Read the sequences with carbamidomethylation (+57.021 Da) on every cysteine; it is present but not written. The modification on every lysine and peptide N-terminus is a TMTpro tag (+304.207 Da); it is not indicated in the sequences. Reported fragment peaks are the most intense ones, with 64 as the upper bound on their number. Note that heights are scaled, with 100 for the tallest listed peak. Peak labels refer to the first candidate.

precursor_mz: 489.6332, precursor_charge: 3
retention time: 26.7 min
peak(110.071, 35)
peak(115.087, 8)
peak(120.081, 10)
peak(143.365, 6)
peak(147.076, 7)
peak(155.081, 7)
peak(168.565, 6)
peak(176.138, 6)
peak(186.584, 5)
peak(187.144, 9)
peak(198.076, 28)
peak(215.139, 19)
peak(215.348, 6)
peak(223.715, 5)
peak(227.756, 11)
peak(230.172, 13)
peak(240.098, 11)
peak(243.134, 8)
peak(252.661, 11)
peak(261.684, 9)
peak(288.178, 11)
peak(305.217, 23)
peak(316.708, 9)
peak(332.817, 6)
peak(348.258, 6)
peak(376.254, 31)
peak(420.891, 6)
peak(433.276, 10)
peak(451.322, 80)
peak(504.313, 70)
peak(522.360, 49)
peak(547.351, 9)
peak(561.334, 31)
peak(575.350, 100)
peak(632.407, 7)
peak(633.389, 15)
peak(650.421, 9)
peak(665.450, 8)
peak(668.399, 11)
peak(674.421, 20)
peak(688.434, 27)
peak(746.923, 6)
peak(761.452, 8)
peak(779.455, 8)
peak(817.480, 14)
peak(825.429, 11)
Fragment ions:
215.139 → int(LE-CO)
243.134 → int(LE)
261.684 → y2++
305.217 → tag ion
348.258 → a1
376.254 → b1
451.322 → y1
504.313 → b2
522.360 → y2
547.351 → a3
575.350 → b3
632.407 → y3-H2O
633.389 → y3-NH3
650.421 → y3
688.434 → b4
761.452 → y4-H2O
779.455 → y4
817.480 → b5
Match: AQALEQAK
ID confidence: 99%
PTMs: only the fixed ones
Share of listed intensity explained: 61%
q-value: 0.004
Source protein: SPARC-related modular calcium-binding protein 1 (SMOC1, Q9H4F8)
Residues: 100-107
Organism: Homo sapiens
Observed mass: 1465.878 Da
Order not shown by the fragments: none

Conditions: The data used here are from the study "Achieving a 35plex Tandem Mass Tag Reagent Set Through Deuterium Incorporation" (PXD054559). Sample origin: Homo sapiens. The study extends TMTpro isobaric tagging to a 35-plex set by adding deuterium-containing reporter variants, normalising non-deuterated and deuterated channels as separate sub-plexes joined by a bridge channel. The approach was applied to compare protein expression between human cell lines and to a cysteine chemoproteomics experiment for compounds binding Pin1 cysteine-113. Conditions of this sample: material: cells. Protease for the digest: trypsin. Note that fragmentation was by HCD.